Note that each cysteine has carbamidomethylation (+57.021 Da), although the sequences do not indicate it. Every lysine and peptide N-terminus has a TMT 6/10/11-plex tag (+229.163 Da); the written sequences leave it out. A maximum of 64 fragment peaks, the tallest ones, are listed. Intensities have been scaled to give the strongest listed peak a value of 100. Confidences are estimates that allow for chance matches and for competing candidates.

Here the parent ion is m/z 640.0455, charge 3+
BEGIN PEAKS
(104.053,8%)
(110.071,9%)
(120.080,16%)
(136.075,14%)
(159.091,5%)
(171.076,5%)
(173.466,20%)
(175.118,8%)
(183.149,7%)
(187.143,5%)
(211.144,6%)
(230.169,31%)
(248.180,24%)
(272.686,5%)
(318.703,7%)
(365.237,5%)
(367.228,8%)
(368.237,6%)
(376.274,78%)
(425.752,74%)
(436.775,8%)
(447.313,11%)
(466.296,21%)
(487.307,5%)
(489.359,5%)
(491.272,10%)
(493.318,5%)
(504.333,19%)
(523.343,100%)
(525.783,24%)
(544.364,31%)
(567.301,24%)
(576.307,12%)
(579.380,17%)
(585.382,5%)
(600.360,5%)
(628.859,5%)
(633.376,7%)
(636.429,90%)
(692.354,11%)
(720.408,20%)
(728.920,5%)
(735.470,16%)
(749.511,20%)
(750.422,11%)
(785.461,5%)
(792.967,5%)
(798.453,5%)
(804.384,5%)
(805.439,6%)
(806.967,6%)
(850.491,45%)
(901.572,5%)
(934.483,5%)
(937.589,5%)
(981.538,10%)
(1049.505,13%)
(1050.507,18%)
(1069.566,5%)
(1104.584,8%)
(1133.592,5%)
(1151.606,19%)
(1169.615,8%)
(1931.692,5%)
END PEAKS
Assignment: HVIGVDMSTIIFK, near certain
Modified residues: only the fixed ones | Formula: C83[13C]8H150N18[15N]2O22S | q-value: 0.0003 | From protein: type I protein arginine methyltransferase (CTHT_0052770, G0SDS0) | Position in protein: 114-126 | Neutral mass: 1917.115 Da | Stretches of unproven order: S8-T9
Marked peaks: 104.053 = Imm-M, 110.071 = Imm-H, 120.080 = Imm-F, 230.169 = tag ion, 318.703 = b4^2, 367.228 = b1, 368.237 = b5^2, 376.274 = y1, 425.752 = b6^2, 466.296 = b2, 491.272 = b7^2, 523.343 = y2, 525.783 = b8-H2O^2, 576.307 = b9-H2O^2, 579.380 = b3, 636.429 = y3, 735.470 = b5, 749.511 = y4, 850.491 = b6, 937.589 = y6, 981.538 = b7, 1151.606 = b9-H2O, 1169.615 = b9
Apparently also in the isolation window: NSNFLEDPLIPAK/3 at m/z 639.37, with 447.313 = y2, 544.364 = y3, 692.354 = b4, 805.439 = b5, 934.483 = b6, 1049.505 = b7

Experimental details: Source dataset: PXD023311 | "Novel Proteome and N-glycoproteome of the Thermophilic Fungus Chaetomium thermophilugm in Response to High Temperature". Organism of origin: Thermochaetoides thermophila. Sample details: strain: CGMCC 3.17990; material: mycelium; medium: CCM medium; time: 3 days growth; temperature: 30, 50 and 55 °C mixed in one TMT set; fraction: 4. Protein cleavage by trypsin. Measured on Q Exactive Plus (HCD).